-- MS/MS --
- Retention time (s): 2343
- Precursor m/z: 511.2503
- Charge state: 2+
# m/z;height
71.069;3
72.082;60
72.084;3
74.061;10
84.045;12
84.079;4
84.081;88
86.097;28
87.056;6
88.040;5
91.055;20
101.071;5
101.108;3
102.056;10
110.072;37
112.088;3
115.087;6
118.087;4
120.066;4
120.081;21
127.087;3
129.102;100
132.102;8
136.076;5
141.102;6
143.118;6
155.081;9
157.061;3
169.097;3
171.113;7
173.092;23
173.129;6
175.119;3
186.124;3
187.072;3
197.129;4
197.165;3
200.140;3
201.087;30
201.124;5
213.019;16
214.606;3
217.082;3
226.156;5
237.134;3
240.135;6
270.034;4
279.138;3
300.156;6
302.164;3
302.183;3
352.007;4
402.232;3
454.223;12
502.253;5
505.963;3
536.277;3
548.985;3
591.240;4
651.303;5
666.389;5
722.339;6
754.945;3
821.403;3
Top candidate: AEVADEKM[Oxidation]L [99%]
Mods: oxidation on M8; Mass error: +6.1 ppm; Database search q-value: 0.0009; Measured neutral mass: 1020.486 Da; Residues the ladder does not order: A1-E2, E6-K7
Annotation: 84.081 -> K-NH3 immonium | 72.082 -> V immonium | 201.087 -> b2 | 86.097 -> L/I immonium | 173.092 -> a2 | 84.045 -> E-H2O immonium | 102.056 -> E immonium | 132.102 -> y1 | 300.156 -> b3 | 722.339 -> y6 | 88.040 -> D immonium | 651.303 -> y5 | 536.277 -> y4 | 279.138 -> y2 | 821.403 -> y7 | 101.108 -> K immonium

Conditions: The sample was sourced from Homo sapiens. Recorded for this sample: strain: HAP1; material: cultured cells; extract: HLA class I immunopeptides (W6/32 immunoprecipitation). No digest: the peptides were measured without adding a protease. Fragmentation by HCD; spectra measured on Q Exactive HF.